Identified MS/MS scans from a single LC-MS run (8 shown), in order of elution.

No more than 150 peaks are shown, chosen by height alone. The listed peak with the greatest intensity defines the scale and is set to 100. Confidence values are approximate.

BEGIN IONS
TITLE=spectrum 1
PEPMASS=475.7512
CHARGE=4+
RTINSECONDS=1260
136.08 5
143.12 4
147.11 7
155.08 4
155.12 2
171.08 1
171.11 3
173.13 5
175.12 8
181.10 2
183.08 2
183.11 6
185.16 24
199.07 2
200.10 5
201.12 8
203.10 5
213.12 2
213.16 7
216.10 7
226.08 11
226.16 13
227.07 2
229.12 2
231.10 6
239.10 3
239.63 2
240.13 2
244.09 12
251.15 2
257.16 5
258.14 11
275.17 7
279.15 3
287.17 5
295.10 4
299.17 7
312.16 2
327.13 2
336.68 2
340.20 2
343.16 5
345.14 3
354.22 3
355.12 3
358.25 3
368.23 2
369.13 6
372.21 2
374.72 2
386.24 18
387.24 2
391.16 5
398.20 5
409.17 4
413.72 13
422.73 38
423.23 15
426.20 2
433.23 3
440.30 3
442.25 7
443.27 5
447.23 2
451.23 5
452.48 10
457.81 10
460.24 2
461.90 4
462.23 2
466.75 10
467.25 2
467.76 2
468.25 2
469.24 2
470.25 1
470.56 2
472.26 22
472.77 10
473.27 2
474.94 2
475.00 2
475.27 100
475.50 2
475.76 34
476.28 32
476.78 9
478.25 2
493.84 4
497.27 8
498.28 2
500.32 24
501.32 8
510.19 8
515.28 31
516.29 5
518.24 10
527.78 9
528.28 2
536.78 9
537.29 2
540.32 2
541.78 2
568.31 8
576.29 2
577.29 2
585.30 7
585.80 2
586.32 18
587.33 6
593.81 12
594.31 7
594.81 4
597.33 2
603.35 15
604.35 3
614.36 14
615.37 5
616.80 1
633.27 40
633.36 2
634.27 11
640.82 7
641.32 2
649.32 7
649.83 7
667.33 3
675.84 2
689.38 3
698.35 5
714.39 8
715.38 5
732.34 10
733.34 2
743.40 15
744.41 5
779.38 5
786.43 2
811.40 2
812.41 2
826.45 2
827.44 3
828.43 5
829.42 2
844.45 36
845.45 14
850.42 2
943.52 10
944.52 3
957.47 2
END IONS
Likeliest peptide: KSAVEAQNEVTENPKQK, probability 99%
Modifications: none; Precursor error: +3.1 ppm; Share of listed intensity explained: 52%; Bond coverage: 13 of 16; From protein: Leucine-rich repeat flightless-interacting protein 1 (LRRFIP1, Q32MZ4); Order not shown by the fragments: K1-A3, P14-K15
Annotated peaks: 143.12 (internal AV-CO), 147.11 (y1), 171.11 (internal AV), 173.13 (internal VT-CO), 183.11 (internal VT-H2O), 200.10 (internal AQ), 201.12 (internal VT), 203.10 (internal TE-CO), 216.10 (internal NE-CO), 226.08 (internal NE-H2O), 226.16 (internal PK), 229.12 (internal VE), 231.10 (internal TE), 244.09 (internal NE), 257.16 (y2-H2O), 258.14 (b5^2), 275.17 (y2), 287.17 (b3), 299.17 (y5-NH3^2), 327.13 (internal TEN-H2O), 340.20 (internal NPK), 343.16 (internal NEV), 345.14 (internal TEN), 354.22 (internal PKQ), 358.25 (a4), 368.23 (b4-H2O), 372.21 (y6^2), 386.24 (b4), 387.24 (b4 13C), 413.72 (y7-H2O^2), 422.73 (y7^2), 423.23 (y7^2 13C), 469.24 (internal ENPK), 472.26 (y8^2), 472.77 (y8^2 13C), 473.27 (y8^2 13C2), 497.27 (b5-H2O), 500.32 (y4), 501.32 (y4 13C), 515.28 (b5), 516.29 (b5 13C), 527.78 (y9-H2O^2), 528.28 (y9-H2O^2 13C), 536.78 (y9^2), 537.29 (y9^2 13C), 568.31 (b6-H2O), 585.30 (b16^3), 586.32 (b6), 587.33 (b6 13C), 593.81 (y10^2), 594.31 (y10^2 13C), 594.81 (y10^2 13C2), 597.33 (y5-NH3), 614.36 (y5), 615.37 (y5 13C), 649.32 (y11-NH3^2), 649.83 (y11-NH3^2 13C), 714.39 (b7), 715.38 (b7 13C), 743.40 (y6), 811.40 (b8-NH3), 812.41 (b8-NH3 13C), 827.44 (y7-NH3), 828.43 (b8), 829.42 (b8 13C), 844.45 (y7), 845.45 (y7 13C), 943.52 (y8), 944.52 (y8 13C), 957.47 (b9)

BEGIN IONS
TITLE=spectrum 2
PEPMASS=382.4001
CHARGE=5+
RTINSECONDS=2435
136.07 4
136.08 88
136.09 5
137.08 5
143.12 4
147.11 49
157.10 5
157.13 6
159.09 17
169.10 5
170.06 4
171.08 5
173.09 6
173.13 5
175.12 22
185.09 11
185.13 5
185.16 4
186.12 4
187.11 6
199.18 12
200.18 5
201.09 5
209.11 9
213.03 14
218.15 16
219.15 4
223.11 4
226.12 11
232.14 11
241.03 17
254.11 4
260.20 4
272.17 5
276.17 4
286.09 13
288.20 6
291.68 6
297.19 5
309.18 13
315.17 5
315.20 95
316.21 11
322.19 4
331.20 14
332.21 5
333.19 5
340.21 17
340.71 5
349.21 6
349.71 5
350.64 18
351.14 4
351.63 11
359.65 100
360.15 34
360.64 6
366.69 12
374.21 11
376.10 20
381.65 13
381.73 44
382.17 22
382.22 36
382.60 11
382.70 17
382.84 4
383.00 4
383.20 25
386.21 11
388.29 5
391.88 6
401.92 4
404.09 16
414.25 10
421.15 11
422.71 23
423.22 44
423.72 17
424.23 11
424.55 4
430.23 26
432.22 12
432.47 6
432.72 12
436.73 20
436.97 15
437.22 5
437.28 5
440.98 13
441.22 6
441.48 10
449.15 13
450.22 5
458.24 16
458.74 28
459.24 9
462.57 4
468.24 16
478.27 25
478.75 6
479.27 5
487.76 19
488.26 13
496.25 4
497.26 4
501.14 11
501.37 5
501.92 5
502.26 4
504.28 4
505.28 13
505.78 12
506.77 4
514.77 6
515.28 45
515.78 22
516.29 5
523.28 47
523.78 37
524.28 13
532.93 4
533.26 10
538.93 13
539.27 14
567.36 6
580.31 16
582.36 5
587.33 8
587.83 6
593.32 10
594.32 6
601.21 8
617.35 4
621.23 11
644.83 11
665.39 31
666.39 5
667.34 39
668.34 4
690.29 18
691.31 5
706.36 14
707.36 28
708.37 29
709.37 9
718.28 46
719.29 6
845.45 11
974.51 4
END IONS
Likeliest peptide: FKETNDKAELDRQWK, probability 99%
Modifications: none; Precursor error: +5.4 ppm; Share of listed intensity explained: 17%; Bond coverage: 11 of 14; From protein: Protein Red (IK, Q13123); Order not shown by the fragments: F1-K2, E9-L10, R12-Q13
Annotated peaks: 147.11 (y1), 159.09 (imm(W)), 276.17 (b2), 309.18 (y4^2), 333.19 (y2), 366.69 (y5^2), 391.88 (y9^3), 430.23 (y10^3), 432.22 (b7^2), 432.72 (b7^2 13C), 468.24 (y11^3), 478.75 (y7-H2O^2), 487.76 (y7^2), 488.26 (y7^2 13C), 501.92 (y12^3), 502.26 (y12^3 13C), 523.28 (y8^2), 523.78 (y8^2 13C), 524.28 (y8^2 13C2), 587.33 (y9^2), 587.83 (y9^2 13C), 617.35 (y4), 644.83 (y10^2), 974.51 (y7)

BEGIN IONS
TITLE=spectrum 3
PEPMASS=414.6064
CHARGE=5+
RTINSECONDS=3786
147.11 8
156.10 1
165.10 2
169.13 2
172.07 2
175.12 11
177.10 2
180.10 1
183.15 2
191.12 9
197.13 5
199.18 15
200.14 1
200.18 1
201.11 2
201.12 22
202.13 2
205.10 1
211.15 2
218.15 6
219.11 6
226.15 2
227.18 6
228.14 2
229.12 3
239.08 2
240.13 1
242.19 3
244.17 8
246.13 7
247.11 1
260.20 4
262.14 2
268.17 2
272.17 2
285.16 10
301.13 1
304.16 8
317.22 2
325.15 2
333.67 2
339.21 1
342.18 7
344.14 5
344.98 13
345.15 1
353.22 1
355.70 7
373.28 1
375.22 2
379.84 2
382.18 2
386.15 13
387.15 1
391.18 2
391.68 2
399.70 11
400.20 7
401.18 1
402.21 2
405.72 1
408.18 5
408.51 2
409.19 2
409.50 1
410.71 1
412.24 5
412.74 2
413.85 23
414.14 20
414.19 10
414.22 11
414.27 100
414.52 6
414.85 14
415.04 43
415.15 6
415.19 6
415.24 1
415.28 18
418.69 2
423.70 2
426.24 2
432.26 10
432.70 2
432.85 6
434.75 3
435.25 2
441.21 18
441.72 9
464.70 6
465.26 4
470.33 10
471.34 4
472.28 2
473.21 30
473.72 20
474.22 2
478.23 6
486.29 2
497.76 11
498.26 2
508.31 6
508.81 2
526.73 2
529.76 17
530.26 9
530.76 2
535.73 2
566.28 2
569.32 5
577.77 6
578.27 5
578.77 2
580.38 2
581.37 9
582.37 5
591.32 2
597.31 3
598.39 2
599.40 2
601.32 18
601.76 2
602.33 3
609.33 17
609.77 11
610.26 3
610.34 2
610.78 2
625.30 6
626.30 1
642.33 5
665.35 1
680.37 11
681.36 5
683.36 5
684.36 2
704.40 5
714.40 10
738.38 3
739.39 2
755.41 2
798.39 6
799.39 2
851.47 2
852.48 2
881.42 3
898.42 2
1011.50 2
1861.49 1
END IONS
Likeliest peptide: LLKEYGFC(cam)IM(ox)DNHKER, probability 99%
Modifications: carbamidomethylation on C8 and oxidation on M10; Precursor error: +4.1 ppm; Share of listed intensity explained: 30%; Bond coverage: 11 of 15; From protein: DNA topoisomerase 1 (TOP1, P11387); Order not shown by the fragments: K3-G6
Annotated peaks: 169.13 (b3-H2O^2), 175.12 (y1), 199.18 (a2), 200.18 (a2 13C), 227.18 (b2), 304.16 (y2), 333.67 (y5-NH3^2), 342.18 (y5^2), 391.18 (y6-NH3^2), 391.68 (y6-NH3^2 13C), 399.70 (y6^2), 400.20 (y6^2 13C), 426.24 (b7^2), 432.26 (y3), 441.21 (y7-CH4SO^2), 441.72 (y7-CH4SO^2 13C), 464.70 (y7-NH3^2), 473.21 (y7^2), 473.72 (y7^2 13C), 474.22 (y7^2 13C2), 478.23 (internal KEYG), 497.76 (y8-CH4SO^2), 498.26 (y8-CH4SO^2 13C), 529.76 (y8^2), 530.26 (y8^2 13C), 530.76 (y8^2 13C2), 569.32 (y4), 577.77 (y9-CH4SO^2), 578.27 (y9-CH4SO^2 13C), 578.77 (y9-CH4SO^2 13C2), 609.77 (y9^2), 665.35 (y5-H2O), 683.36 (y5), 684.36 (y5 13C), 704.40 (b6), 798.39 (y6), 799.39 (y6 13C), 851.47 (b7), 852.48 (b7 13C), 881.42 (y7-CH4SO), 1011.50 (b8)

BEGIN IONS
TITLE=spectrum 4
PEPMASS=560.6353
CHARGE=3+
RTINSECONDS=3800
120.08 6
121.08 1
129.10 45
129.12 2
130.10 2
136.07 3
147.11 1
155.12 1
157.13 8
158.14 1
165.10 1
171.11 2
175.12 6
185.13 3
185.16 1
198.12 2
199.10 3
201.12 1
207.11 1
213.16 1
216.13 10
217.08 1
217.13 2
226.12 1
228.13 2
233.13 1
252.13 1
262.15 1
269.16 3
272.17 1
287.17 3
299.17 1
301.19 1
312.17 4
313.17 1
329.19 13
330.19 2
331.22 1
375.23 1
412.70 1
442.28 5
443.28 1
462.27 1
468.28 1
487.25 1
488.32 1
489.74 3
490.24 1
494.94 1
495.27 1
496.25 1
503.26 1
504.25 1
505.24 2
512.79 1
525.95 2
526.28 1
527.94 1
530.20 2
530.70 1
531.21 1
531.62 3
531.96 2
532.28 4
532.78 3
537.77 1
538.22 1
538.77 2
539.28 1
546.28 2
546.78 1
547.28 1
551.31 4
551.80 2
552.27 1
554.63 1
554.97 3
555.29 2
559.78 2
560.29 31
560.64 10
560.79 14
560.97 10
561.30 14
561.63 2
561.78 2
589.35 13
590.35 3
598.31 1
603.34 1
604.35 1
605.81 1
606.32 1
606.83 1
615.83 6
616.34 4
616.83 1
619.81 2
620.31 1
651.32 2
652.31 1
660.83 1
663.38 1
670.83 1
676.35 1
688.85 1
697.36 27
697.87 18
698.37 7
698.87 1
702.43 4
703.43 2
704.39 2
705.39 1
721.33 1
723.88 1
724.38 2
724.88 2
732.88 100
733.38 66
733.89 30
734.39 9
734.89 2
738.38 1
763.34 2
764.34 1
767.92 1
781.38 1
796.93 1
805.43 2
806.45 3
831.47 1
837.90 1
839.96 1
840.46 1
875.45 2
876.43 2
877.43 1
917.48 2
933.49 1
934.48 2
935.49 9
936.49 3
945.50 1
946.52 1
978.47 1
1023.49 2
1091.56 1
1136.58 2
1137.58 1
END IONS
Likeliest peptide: SKAYERNELFLPGR, probability 99%
Modifications: none; Precursor error: +3.0 ppm; Share of listed intensity explained: 60%; Bond coverage: 11 of 13; From protein: Protein Red (IK, Q13123); Order not shown by the fragments: R6-N7, P12-G13
Annotated peaks: 120.08 (imm(F)), 121.08 (imm(F) 13C), 136.07 (imm(Y)), 165.10 (y3^2), 175.12 (y1), 198.12 (b2-H2O), 199.10 (b2-NH3), 216.13 (b2), 269.16 (b3-H2O), 287.17 (b3), 312.17 (y3-NH3), 313.17 (y3-NH3 13C), 329.19 (y3), 442.28 (y4), 443.28 (y4 13C), 489.74 (b8^2), 490.24 (b8^2 13C), 531.62 (y13^3), 531.96 (y13^3 13C), 537.77 (b9-NH3^2), 546.28 (b9^2), 546.78 (b9^2 13C), 547.28 (b9^2 13C2), 551.31 (y9^2), 554.63 (parent-H2O^3), 589.35 (y5), 590.35 (y5 13C), 615.83 (y10^2), 616.34 (y10^2 13C), 616.83 (y10^2 13C2), 619.81 (b10^2), 620.31 (b10^2 13C), 676.35 (b11^2), 688.85 (y11-NH3^2), 697.36 (y11^2), 697.87 (y11^2 13C), 698.37 (y11^2 13C2), 698.87 (y11^2 13C3), 702.43 (y6), 703.43 (y6 13C), 723.88 (y12-H2O^2), 724.38 (y12-NH3^2), 724.88 (y12-NH3^2 13C), 732.88 (y12^2), 733.38 (y12^2 13C), 733.89 (y12^2 13C2), 734.39 (y12^2 13C3), 796.93 (y13^2), 831.47 (y7), 978.47 (b8)
Probably mixed in: AIETTDIISR [z=2] - 185.13 (b2), 375.23 (y3), 488.32 (y4), 603.34 (y5), 934.48 (y8)

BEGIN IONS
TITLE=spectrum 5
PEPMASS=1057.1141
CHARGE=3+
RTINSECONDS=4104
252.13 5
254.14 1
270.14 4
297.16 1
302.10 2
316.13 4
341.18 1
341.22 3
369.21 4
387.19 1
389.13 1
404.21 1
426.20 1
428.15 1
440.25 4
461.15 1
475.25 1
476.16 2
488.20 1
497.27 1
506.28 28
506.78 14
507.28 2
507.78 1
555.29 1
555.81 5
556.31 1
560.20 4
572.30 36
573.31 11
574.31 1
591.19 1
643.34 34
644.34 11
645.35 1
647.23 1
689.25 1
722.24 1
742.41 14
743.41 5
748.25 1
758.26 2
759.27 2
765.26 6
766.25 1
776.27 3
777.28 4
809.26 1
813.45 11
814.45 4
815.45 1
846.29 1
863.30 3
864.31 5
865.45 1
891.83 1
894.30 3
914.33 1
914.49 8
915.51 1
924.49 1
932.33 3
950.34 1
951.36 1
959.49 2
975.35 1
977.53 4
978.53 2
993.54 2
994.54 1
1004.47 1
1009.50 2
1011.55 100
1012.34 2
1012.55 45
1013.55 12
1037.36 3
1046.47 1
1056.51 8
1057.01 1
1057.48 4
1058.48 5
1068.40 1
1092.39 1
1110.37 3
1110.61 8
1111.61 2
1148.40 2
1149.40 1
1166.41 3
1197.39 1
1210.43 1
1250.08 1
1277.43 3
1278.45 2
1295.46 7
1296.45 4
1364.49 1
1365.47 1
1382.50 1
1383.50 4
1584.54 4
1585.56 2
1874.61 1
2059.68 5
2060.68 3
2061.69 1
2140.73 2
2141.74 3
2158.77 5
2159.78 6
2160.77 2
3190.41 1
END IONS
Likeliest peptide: WEEDSESSSEESSDSSDGEVPTAVAPAQEK, probability 99%
Modifications: none; Precursor error: +6.0 ppm; Share of listed intensity explained: 82%; Bond coverage: 20 of 29; From protein: Treacle protein (TCOF1, Q13428); Order not shown by the fragments: W1-E2, E3-D4, S13-D14, S15-E19, Q28-K30
Annotated peaks: 252.13 (internal PTA-H2O), 270.14 (internal PTA), 297.16 (internal PAQ), 302.10 (internal DGE), 316.13 (b2), 369.21 (internal VPTA), 387.19 (y3-NH3), 389.13 (internal SDGE), 404.21 (y3), 426.20 (internal PAQE), 440.25 (internal PTAVA), 461.15 (internal EEDS), 475.25 (y4), 497.27 (y10-H2O^2), 506.28 (y10^2), 506.78 (y10^2 13C), 507.28 (y10^2 13C2), 507.78 (y10^2 13C3), 555.29 (y5-NH3), 555.81 (y11^2), 556.31 (y11^2 13C), 560.20 (b4), 572.30 (y5), 573.31 (y5 13C), 574.31 (y5 13C2), 643.34 (y6), 644.34 (y6 13C), 645.35 (y6 13C2), 647.23 (b5), 742.41 (y7), 743.41 (y7 13C), 758.26 (b6-H2O), 776.27 (b6), 813.45 (y8), 814.45 (y8 13C), 815.45 (y8 13C2), 863.30 (b7), 914.49 (y9), 932.33 (b8-H2O), 950.34 (b8), 951.36 (b8 13C), 993.54 (y10-H2O), 994.54 (y10-H2O 13C), 1011.55 (y10), 1012.55 (y10 13C), 1013.55 (y10 13C2), 1037.36 (b9), 1110.61 (y11), 1111.61 (y11 13C), 1148.40 (b10-H2O), 1149.40 (b10-H2O 13C), 1166.41 (b10), 1277.43 (b11-H2O), 1295.46 (b11), 1364.49 (b12-H2O), 1382.50 (b12), 1584.54 (b14), 2059.68 (b19), 2060.68 (b19 13C), 2061.69 (b19 13C2), 2158.77 (b20), 2159.78 (b20 13C), 2160.77 (b20 13C2)

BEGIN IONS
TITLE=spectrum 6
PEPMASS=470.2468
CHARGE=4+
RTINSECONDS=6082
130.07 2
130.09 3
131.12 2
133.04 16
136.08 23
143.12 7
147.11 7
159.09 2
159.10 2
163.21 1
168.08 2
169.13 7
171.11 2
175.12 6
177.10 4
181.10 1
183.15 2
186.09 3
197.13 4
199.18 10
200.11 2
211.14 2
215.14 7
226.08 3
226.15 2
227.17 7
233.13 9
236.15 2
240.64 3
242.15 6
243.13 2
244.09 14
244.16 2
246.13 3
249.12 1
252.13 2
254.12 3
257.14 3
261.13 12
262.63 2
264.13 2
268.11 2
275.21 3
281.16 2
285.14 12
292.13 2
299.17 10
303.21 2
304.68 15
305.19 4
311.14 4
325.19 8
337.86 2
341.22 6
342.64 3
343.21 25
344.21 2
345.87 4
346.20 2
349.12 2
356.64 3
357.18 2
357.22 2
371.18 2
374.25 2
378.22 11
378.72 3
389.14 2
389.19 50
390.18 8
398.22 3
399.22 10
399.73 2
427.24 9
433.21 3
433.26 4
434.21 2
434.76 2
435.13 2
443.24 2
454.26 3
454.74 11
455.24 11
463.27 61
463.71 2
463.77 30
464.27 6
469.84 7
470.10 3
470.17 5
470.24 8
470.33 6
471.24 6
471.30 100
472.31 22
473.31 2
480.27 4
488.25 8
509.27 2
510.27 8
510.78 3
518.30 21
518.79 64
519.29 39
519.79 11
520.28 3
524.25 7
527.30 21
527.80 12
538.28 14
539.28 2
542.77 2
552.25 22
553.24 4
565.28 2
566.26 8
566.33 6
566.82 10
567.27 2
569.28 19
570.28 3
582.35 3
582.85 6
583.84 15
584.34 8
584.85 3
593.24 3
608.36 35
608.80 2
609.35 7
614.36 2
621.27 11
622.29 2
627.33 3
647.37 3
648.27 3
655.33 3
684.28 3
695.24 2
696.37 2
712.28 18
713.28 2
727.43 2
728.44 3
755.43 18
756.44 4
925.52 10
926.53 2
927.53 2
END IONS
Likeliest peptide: M(ox)LQYC(cam)LQGLFHPARK, probability 99%
Modifications: oxidation on M1 and carbamidomethylation on C5; Precursor error: +7.5 ppm; Share of listed intensity explained: 54%; Bond coverage: 13 of 14; From protein: Splicing factor 3B subunit 1 (SF3B1, O75533); Order not shown by the fragments: M1-L2
Annotated peaks: 130.09 (y1-NH3), 133.04 (imm(C(cam))), 136.08 (imm(Y)), 143.12 (internal GL-CO), 147.11 (y1), 171.11 (internal GL), 186.09 (internal QG), 197.13 (b2-CH4SO), 233.13 (a2), 236.15 (y4^2), 242.15 (internal LQ), 257.14 (internal FH-CO), 261.13 (b2), 264.13 (internal QY-CO), 285.14 (internal FH), 292.13 (internal QY), 299.17 (internal LQG), 303.21 (y2), 304.68 (y5^2), 305.19 (y5^2 13C), 325.19 (b3-CH4SO), 371.18 (b3-H2O), 374.25 (y3), 378.22 (y6^2), 378.72 (y6^2 13C), 389.19 (b3), 390.18 (b3 13C), 398.22 (internal LFH), 434.76 (y7^2), 455.24 (internal GLFH), 463.27 (y8^2), 463.77 (y8^2 13C), 464.27 (y8^2 13C2), 488.25 (b4-CH4SO), 518.79 (y9-NH3^2), 519.29 (y9-NH3^2 13C), 519.79 (y9-NH3^2 13C2), 524.25 (a4), 527.30 (y9^2), 527.80 (y9^2 13C), 552.25 (b4), 583.84 (y10^2), 608.36 (y5), 684.28 (a5), 695.24 (b5-NH3), 712.28 (b5), 713.28 (b5 13C), 755.43 (y6), 756.44 (y6 13C), 925.52 (y8), 926.53 (y8 13C)

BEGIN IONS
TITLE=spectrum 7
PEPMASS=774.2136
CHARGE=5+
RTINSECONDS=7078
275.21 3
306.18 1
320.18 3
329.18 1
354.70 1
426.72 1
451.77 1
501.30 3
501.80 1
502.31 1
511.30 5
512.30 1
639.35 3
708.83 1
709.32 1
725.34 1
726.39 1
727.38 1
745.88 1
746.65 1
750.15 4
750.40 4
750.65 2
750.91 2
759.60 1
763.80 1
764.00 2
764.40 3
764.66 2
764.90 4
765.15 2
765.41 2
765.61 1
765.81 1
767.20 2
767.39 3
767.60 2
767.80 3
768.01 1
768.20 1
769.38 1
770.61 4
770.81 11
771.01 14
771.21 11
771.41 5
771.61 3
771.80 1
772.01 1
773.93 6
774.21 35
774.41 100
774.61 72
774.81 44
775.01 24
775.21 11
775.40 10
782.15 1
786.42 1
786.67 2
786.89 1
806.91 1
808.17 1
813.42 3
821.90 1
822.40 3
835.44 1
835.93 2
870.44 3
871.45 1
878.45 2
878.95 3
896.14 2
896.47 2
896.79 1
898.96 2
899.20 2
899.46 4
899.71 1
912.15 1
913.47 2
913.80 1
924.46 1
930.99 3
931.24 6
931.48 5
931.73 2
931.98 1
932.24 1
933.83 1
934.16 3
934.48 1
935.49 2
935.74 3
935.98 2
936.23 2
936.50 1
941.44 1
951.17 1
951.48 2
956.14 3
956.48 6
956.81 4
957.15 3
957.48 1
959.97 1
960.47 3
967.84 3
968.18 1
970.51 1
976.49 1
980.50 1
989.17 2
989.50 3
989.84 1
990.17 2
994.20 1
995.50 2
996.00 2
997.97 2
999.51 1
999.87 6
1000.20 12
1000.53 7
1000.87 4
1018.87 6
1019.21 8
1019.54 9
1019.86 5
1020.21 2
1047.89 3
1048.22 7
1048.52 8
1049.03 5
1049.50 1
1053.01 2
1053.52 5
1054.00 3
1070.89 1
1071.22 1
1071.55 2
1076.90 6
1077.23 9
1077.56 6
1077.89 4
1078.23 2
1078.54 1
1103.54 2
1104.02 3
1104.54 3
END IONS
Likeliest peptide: SRGPIQSSGPTIQDYLNRPRPTWEEVKEQLEKK, probability 90%
Modifications: none; Precursor error: +6.2 ppm; Share of listed intensity explained: 65%; Bond coverage: 10 of 32; From protein: Protein FAM133B (FAM133B, Q5BKY9); Order not shown by the fragments: S1-I5, P10-T11, Q13-E25, K27-E31
Annotated peaks: 275.21 (y2), 320.18 (b6^2), 329.18 (internal IQS), 354.70 (b7-H2O^2), 426.72 (b9-H2O^2), 451.77 (y7^2), 501.30 (y8^2), 501.80 (y8^2 13C), 511.30 (b5), 512.30 (b5 13C), 639.35 (b6), 726.39 (b7), 764.90 (y12-H2O^2), 765.41 (y12-H2O^2 13C), 770.61 (parent-H2O^5), 770.81 (parent-NH3^5), 771.01 (parent-NH3^5 13C), 771.21 (parent-NH3^5 13C2), 771.41 (parent-NH3^5 13C3), 774.21 (parent^5), 774.41 (parent^5 13C), 774.61 (parent^5 13C2), 774.81 (parent^5 13C3), 813.42 (b8), 870.44 (b9), 871.45 (b9 13C), 896.14 (y21^3), 896.47 (y21^3 13C), 898.96 (b17-H2O^2), 899.46 (b17-NH3^2), 933.83 (y22^3), 934.16 (y22^3 13C), 956.14 (b25^3), 956.48 (b25^3 13C), 956.81 (b25^3 13C2), 957.15 (b25^3 13C3), 989.17 (b26^3), 989.50 (b26^3 13C), 989.84 (b26^3 13C2), 990.17 (b26^3 13C3), 999.87 (y24^3), 1018.87 (y25^3), 1019.21 (y25^3 13C), 1019.54 (y25^3 13C2), 1047.89 (y26^3), 1048.22 (y26^3 13C), 1076.90 (y27^3), 1077.23 (y27^3 13C), 1077.56 (y27^3 13C2), 1077.89 (y27^3 13C3)

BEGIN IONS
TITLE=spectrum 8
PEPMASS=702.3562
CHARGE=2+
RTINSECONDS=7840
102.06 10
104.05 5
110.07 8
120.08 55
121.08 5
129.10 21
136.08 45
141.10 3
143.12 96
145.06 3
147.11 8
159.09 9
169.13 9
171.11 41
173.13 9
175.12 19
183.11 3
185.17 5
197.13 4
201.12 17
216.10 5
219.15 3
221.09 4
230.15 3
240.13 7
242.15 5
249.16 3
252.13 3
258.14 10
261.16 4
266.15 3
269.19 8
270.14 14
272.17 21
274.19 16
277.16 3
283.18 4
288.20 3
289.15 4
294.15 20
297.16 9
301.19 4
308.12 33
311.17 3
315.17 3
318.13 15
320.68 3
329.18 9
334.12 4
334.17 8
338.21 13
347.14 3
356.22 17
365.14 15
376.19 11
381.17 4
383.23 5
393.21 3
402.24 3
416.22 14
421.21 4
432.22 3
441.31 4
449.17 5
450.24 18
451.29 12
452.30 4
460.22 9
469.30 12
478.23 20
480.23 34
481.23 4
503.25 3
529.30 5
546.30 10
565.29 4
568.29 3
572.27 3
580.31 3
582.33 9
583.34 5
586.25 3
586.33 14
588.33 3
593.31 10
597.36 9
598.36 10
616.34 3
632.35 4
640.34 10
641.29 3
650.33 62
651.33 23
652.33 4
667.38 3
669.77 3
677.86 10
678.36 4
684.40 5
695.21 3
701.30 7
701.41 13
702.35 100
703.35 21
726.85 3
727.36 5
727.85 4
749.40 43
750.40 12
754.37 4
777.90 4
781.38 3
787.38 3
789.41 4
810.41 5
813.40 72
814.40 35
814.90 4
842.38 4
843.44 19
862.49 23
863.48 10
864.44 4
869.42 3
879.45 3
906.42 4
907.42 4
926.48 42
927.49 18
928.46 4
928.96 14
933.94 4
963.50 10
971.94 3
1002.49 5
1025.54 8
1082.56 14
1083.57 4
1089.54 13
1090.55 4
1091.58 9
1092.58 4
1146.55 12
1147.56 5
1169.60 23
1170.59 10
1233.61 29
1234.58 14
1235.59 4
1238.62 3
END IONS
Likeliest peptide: GISGYIYGLWM(ox)K, probability 99%
Modifications: oxidation on M11; Precursor error: +1.7 ppm; Share of listed intensity explained: 54%; Bond coverage: 10 of 11; From protein: Transcription initiation factor TFIID subunit 2 (TAF2, Q6P1X5); Order not shown by the fragments: G1-I2
Annotated peaks: 104.05 (imm(M)), 129.10 (y1-H2O), 136.08 (imm(Y)), 143.12 (a2), 145.06 (internal SG), 147.11 (y1), 159.09 (imm(W)), 171.11 (b2), 173.13 (internal IS-CO), 183.11 (internal IS-H2O), 201.12 (internal IS), 221.09 (internal GY), 230.15 (a3), 240.13 (b3-H2O), 249.16 (internal YI-CO), 258.14 (b3), 277.16 (internal YI), 294.15 (y2), 297.16 (b4-H2O), 308.12 (internal SGY), 315.17 (b4), 334.12 (internal WM(ox)), 334.17 (internal GYI), 421.21 (internal ISGY), 450.24 (a5), 460.22 (b5-H2O), 478.23 (b5), 480.23 (y3), 481.23 (y3 13C), 586.33 (y5-CH4SO), 593.31 (y4), 650.33 (y5), 651.33 (y5 13C), 749.40 (y6-CH4SO), 750.40 (y6-CH4SO 13C), 754.37 (b7), 813.40 (y6), 814.40 (y6 13C), 862.49 (y7-CH4SO), 926.48 (y7), 927.49 (y7 13C), 1025.54 (y8-CH4SO), 1082.56 (y9-CH4SO), 1083.57 (y9-CH4SO 13C), 1089.54 (y8), 1090.55 (y8 13C), 1146.55 (y9), 1147.56 (y9 13C), 1169.60 (y10-CH4SO), 1170.59 (y10-CH4SO 13C), 1233.61 (y10)

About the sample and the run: Species of origin: Homo sapiens. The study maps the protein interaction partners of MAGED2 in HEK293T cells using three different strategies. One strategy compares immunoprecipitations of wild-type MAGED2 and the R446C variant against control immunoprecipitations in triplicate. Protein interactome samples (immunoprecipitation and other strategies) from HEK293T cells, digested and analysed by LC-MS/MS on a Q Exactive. Protein digestion was performed with trypsin. How were the ions fragmented? By HCD.